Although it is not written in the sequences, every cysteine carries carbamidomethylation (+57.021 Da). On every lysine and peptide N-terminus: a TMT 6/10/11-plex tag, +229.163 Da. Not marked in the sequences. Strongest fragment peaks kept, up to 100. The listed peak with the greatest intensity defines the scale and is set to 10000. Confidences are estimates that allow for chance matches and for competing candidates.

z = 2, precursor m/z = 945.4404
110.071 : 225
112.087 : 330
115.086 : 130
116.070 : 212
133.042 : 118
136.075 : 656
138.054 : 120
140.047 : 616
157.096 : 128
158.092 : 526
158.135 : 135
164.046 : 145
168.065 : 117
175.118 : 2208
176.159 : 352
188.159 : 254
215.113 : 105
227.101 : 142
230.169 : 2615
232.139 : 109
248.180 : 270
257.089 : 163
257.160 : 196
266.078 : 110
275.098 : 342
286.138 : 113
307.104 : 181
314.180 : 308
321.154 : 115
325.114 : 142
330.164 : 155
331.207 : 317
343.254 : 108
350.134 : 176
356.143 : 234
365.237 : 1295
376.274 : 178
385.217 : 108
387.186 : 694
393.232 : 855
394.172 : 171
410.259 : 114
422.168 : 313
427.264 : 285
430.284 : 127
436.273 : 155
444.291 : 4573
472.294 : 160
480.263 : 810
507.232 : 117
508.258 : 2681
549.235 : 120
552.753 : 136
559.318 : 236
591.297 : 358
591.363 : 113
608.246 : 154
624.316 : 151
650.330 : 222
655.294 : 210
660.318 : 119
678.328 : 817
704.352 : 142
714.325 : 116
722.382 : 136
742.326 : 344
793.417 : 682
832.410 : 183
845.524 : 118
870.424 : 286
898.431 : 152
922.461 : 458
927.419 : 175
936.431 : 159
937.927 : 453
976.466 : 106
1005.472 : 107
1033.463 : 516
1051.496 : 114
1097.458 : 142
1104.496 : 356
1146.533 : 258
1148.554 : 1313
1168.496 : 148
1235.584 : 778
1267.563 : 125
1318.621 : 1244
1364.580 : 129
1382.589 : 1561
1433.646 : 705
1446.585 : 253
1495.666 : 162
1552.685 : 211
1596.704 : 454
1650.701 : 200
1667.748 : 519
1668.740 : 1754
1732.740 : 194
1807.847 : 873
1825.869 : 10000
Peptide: YDM(+15.99)SPEEAYDLGVR - 99%
PTMs: oxidation on M3
Elemental formula: C79[13C]4H125N18[15N]O29S
Monoisotopic mass: 1888.8716 Da
Mass error: -2.8 ppm
Intensity explained: 55%
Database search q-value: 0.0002
Protein: Proteasome subunit beta (NEMVEDRAFT_v1g173323, A7SQV3)
Protein's organism: Nematostella vectensis
Fragment annotation:
- 444.29: y4
- 508.26: b2
- 230.17: intact tag
- 175.12: y1
- 1382.59: b10-CH4SO
- 1148.55: y10
- 365.24: a1
- 1318.62: y12-CH4SO
- 393.23: b1
- 678.33: b4-CH4SO
- 480.26: a2
- 1235.58: y11
- 1433.65: y13-CH4SO
- 793.42: y7
- 136.08: imm(Y)
- 158.09: y1-NH3
- 1033.46: b7-CH4SO
- 922.46: y8
- 591.30: b3-CH4SO
- 1104.50: b8-CH4SO
- 742.33: b4
- 112.09: imm(R-NH3)
- 331.21: y3
- 314.18: y3-NH3
- 427.26: y4-NH3
- 1446.59: b10
- 559.32: y5
- 356.14: internal-PEE
- 1552.69: b12-CH4SO
- 655.29: b3
- 257.16: y2-NH3
- 350.13: internal-AYD
- 1495.67: b11-CH4SO
- 936.43: precursor-H2O(2+)
- 1168.50: b8
- 1097.46: b7
- 722.38: y6
- 1267.56: b9-CH4SO
- 714.33: a4
- 1051.50: y9
- 286.14: internal-DLG

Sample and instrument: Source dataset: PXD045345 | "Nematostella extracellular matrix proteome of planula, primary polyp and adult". The material is from Nematostella vectensis. Conditions of this sample: material: decellularized mesoglea (extracellular matrix). Enzyme: trypsin. The instrument was Q Exactive.